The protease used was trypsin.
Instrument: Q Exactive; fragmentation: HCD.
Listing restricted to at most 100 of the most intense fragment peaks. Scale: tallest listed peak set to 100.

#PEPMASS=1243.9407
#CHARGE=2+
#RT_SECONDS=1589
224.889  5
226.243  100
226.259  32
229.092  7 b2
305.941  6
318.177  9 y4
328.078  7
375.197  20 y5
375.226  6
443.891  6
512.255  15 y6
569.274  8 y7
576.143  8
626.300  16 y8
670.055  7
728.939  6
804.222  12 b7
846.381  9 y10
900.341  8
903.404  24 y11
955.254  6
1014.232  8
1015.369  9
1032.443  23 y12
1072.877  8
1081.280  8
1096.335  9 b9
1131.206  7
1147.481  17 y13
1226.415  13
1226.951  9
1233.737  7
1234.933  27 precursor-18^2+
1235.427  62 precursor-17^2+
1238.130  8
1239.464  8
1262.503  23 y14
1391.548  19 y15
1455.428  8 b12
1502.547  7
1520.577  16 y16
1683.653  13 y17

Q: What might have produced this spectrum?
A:
1) NNDDDDDYEEDDEGGYGGHGGGGK - very high

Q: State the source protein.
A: glucan endo-1,3-beta-D-glucosidase (At5g15870, Q9LFT3), residues 713 to 736 (not unique: other genes encoding it, 1).

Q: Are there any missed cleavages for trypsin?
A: No missed sites.

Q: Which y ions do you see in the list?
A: y4, y5, y6, y7, y8, y10, y11, y12, y13, y14, y15, y16 and y17.